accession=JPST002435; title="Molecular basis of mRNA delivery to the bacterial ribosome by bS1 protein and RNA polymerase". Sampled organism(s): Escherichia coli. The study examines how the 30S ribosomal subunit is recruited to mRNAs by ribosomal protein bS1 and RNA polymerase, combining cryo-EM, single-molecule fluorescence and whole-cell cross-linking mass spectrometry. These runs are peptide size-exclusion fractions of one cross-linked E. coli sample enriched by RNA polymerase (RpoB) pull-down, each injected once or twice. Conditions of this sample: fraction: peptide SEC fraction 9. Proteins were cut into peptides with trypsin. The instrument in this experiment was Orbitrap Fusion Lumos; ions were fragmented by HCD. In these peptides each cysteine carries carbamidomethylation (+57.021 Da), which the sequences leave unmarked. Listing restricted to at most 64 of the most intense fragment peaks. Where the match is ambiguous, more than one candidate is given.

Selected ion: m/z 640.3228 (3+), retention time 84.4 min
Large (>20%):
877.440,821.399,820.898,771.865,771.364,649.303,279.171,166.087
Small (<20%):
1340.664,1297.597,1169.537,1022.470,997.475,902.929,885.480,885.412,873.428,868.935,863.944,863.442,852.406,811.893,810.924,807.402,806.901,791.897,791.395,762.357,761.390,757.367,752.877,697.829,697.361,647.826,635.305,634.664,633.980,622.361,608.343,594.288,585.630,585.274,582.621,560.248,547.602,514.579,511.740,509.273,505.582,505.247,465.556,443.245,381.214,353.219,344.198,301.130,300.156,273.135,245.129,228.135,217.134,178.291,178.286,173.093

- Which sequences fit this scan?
  HYTGTPVEHFQPFVLF - confident, 99%

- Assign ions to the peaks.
  166.09 y1, 217.13 internal-PF-CO, 245.13 internal-PF, 273.14 a2, 279.17 y2, 301.13 b2, 344.20 internal-PFV, 511.74 b9(2+), 560.25 b5, 585.27 b10(2+), 622.36 y5, 649.30 b11(2+), 697.83 b12(2+), 762.36 b13-H2O(2+), 771.36 b13(2+), 771.87 b13(2+)+i, 811.89 b14-H2O(2+), 820.90 b14(2+), 821.40 b14(2+)+i, 868.94 b15-NH3(2+), 877.44 b15(2+), 885.41 b8, 1022.47 b9, 1169.54 b10, 1297.60 b11

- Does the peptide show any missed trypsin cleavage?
  No.